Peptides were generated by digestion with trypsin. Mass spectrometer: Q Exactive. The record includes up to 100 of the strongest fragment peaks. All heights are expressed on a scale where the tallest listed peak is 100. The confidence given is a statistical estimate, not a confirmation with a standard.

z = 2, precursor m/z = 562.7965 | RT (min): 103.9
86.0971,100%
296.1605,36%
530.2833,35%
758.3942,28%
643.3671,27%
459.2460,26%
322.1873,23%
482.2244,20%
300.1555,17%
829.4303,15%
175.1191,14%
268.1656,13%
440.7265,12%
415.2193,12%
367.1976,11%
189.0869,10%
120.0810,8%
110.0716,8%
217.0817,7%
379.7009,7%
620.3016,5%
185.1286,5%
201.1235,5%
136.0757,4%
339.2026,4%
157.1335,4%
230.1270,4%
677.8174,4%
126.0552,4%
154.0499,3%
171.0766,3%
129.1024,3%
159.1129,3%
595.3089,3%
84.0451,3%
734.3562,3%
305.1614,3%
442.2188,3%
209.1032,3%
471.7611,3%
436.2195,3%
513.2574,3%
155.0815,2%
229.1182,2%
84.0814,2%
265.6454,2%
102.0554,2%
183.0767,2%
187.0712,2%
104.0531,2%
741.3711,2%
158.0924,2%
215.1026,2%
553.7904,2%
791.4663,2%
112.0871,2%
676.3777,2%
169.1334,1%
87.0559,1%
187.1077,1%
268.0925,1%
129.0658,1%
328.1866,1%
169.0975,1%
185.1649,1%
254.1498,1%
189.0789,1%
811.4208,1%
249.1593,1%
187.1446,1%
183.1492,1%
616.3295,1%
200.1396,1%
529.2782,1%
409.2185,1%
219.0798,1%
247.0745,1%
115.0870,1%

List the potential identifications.
[Gln->pyro-Glu]-QALADLAHFR
Chance of being right: 99%

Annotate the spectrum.
175.12 y(1) | 322.19 y(2) | 459.25 y(3) | 530.28 y(4) | 643.37 y(5) | 758.39 y(6) | 379.70 y(6)++ | 829.43 y(7) | 415.22 y(7)++ | 471.76 y(8)++ | 183.08 b(2) | 296.16 b(3) | 367.20 b(4) | 482.22 b(5) | 595.31 b(6) | 158.09 y(1)-NH3 | 305.16 y(2)-NH3 | 442.22 y(3)-NH3 | 513.26 y(4)-NH3 | 741.37 y(6)-NH3 | 811.42 y(7)-H2O | 84.05 a(1) | 155.08 a(2) | 268.17 a(3) | 339.20 a(4) | 553.79 prec-H2O++ | 157.13 AL-CO internal | 185.13 AL internal | 187.07 AD internal | 201.12 DL-CO internal | 209.10 AH internal | 229.12 DL internal | 300.16 LAD internal | 86.10 imm(L/I) | 110.07 imm(H) | 112.09 imm(R-NH3) | 120.08 imm(F)

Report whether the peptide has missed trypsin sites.
None were missed.

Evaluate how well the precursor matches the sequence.
The error is +0.9 ppm, given a calculated m/z of 562.7960.

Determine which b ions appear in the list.
b2, b3, b4, b5 and b6.

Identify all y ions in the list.
y1, y2, y3, y4, y5, y6, y7 and y8.